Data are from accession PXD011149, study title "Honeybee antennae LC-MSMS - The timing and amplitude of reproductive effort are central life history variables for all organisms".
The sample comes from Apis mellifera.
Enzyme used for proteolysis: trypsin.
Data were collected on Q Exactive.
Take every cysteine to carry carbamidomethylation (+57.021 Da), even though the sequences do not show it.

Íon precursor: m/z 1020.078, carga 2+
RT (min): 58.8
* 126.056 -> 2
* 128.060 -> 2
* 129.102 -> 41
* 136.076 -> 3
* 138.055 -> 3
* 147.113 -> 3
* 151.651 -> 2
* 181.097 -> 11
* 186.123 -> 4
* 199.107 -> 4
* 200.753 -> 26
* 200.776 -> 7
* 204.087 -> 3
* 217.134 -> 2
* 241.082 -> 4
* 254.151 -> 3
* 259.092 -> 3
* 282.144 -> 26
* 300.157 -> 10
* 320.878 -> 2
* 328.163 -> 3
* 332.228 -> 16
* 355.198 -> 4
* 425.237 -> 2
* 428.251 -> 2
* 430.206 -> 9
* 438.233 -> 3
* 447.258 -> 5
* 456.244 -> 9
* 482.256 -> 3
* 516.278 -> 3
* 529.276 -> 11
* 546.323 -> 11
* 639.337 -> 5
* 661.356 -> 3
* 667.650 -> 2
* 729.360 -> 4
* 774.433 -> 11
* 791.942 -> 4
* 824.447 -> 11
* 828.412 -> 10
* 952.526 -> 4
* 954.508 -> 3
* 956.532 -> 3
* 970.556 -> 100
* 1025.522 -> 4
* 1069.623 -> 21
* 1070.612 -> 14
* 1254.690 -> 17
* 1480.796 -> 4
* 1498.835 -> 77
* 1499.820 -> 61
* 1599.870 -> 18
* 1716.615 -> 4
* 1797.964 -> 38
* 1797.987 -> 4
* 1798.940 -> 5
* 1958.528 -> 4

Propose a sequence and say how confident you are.
IKPTTPFGQVPVLDVDGKK - 99%

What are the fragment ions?
m/z 970.556: y9
m/z 1498.835: y14
m/z 129.102: y1-18
m/z 1797.964: y17
m/z 282.144: internal PTT-18
m/z 1069.623: b10
m/z 1599.870: y15
m/z 1254.690: y12
m/z 332.228: y3
m/z 529.276: internal PFGQV
m/z 181.097: internal PT-18
m/z 774.433: y7
m/z 546.323: y5
m/z 300.157: internal PTT
m/z 430.206: internal PFGQ
m/z 639.337: internal PVLDVD
m/z 447.258: y4
m/z 1480.796: y14-18
m/z 952.526: b9-18
m/z 199.107: internal PT
m/z 791.942: y15-17^2
m/z 186.123: internal GK
m/z 147.113: y1
m/z 661.356: y6
m/z 425.237: internal PVLD
m/z 428.251: internal KPTT

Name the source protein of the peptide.
glutathione transferase (LOC552283, A0A7M7L0F8), residues 270 to 288.

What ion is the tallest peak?
The ion y9 accounts for m/z 970.556: the last 9 residues (PVLDVDGKK), charge 1+.

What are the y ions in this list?
y1, y3, y4, y5, y6, y7, y9, y12, y14, y15 and y17.